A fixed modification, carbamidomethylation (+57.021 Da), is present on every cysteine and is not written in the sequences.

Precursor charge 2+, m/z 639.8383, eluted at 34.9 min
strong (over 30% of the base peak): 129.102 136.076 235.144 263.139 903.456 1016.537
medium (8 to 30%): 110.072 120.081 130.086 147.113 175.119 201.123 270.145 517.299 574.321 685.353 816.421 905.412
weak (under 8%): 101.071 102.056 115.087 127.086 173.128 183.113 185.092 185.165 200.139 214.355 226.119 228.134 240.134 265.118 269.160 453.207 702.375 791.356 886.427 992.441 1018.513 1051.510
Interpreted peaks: 147.11 = y1 | 517.30 = y5 | 574.32 = y6 | 702.38 = y7 | 816.42 = y8 | 903.46 = y9 | 1016.54 = y10 | 263.14 = b2 | 129.10 = y1-H2O | 130.09 = y1-NH3 | 685.35 = y7-NH3 | 886.43 = y9-NH3 | 235.14 = a2 | 173.13 = internal LS-CO | 183.11 = internal LS-H2O | 185.09 = internal PS | 201.12 = internal LS | 101.07 = imm Q | 136.08 = imm Y
First choice: YVLSNQGPSSVK
Estimated probability: 0.99
Other candidates: -
Molecular formula: C56H91N15O19
Precursor error: +0.4 ppm
Share of listed intensity explained: 77%
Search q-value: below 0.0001
From protein: Integrin alpha-2 domain-containing protein (DPMN_194591, A0A9D3Y583)
Observed mass: 1277.662 Da

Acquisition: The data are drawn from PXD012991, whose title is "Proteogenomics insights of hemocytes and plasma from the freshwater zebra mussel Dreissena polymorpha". The sample derives from Dreissena polymorpha. The protease used was trypsin. What were the spectra measured on? Q Exactive.